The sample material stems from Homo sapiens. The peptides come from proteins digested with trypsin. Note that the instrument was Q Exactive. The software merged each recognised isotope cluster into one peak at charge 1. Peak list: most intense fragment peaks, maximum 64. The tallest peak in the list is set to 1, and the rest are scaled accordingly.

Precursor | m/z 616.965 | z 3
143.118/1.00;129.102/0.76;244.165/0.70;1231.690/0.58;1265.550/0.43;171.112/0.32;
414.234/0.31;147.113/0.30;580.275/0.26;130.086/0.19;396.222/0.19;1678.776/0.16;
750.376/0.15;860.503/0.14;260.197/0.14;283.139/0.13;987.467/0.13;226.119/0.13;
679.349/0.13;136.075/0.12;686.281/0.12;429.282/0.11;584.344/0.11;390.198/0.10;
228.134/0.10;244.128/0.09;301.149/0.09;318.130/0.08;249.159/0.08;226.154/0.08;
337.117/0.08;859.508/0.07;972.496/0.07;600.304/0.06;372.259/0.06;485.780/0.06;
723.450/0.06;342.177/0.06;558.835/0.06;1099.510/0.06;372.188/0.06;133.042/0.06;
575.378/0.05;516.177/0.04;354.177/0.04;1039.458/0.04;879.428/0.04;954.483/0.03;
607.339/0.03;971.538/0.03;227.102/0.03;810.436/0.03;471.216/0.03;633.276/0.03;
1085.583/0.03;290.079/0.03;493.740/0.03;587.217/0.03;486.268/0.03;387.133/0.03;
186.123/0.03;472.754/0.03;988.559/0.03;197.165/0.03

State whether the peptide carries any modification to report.
Yes, it bears carbamidomethylation on C9 and trioxidation on C13.

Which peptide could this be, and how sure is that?
AVGDKLPEC[Carbamidomethyl]EAVC[Trioxidation]GKPK [90%]

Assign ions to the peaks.
y_1	147.113
y_2	244.165
y_3	372.259
y_4	429.282
y_5	580.275
y_6	679.349
y_7	750.376
y_8	879.428
y_9	1039.458
y_11	1265.550
y_11^2	633.276
y_15	1678.776
b_2	171.112
b_3	228.134
b_6	584.344
b_8	810.436
b_10	1099.510
y_1-18	129.102
y_1-17	130.086
y_2-18	226.154
a_2	143.118
int(GK)	186.123
int(PE)	227.102
int(DK)	244.128
int(EC[Carbamidomethyl])	290.079
int(GDK)	301.149
int(C[Trioxidation]GK)	337.117
int(PEC[Carbamidomethyl])	387.133
int(GDKL)	414.234
int(PEC[Carbamidomethyl]E)	516.177
int(PEC[Carbamidomethyl]EAV)	686.281
imm C(cam)	133.042

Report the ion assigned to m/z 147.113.
You are looking at y_1 at m/z 147.113, which corresponds to the last residue (K), charge 1+.